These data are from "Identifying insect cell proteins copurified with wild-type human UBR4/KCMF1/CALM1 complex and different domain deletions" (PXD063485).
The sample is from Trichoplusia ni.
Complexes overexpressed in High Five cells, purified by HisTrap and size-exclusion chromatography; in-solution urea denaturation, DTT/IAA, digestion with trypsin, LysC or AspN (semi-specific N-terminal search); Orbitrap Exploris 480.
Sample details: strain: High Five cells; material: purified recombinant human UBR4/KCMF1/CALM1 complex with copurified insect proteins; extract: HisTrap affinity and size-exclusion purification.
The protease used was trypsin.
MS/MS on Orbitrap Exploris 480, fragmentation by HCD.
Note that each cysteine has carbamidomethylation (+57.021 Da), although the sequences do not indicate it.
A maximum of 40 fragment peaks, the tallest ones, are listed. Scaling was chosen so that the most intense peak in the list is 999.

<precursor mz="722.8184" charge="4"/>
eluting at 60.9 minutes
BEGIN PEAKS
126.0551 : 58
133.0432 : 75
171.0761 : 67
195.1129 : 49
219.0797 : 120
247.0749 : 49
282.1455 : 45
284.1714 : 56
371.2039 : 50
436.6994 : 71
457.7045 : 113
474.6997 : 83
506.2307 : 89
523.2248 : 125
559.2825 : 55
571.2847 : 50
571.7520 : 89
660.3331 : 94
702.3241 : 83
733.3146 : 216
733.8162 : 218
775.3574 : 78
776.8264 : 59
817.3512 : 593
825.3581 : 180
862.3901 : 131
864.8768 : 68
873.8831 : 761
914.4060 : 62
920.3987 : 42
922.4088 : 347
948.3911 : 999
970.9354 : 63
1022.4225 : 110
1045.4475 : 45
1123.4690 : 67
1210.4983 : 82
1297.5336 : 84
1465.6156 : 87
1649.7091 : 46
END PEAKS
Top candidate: DMADRLDMPPPPSPASSTCSDTSTSHK
Match confidence: very high
Chemical formula: C116H186N34O46S3
Share of listed intensity explained: 91%
Bond coverage: 19 of 26
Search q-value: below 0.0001
Protein's organism: Trichoplusia ni
Residues whose order the peaks leave open: D1-M2, A3-L6, P14-A15, S23-T24, H26-K27
Labelled peaks: 284.17 -> y2+, 371.20 -> y3+, 559.28 -> y5+, 660.33 -> y6+, 775.36 -> y7+, 862.39 -> y8+, 1022.42 -> y9+, 1123.47 -> y10+, 1210.50 -> y11+, 1297.53 -> y12+, 1465.62 -> y14+, 733.31 -> y14++, 776.83 -> y15++, 1649.71 -> y16+, 825.36 -> y16++, 873.88 -> y17++, 922.41 -> y18++, 970.94 -> y19++, 247.07 -> b2+, 702.32 -> b6+, 817.35 -> b7+, 948.39 -> b8+, 474.70 -> b8++, 1045.45 -> b9+, 523.22 -> b9++, 571.75 -> b10++, 864.88 -> y17-H2O++, 219.08 -> a2+, 920.40 -> a8+, 195.11 -> internal PP, 282.15 -> internal PPS, 133.04 -> Imm-C(cam), 733.82 -> y14++ isotope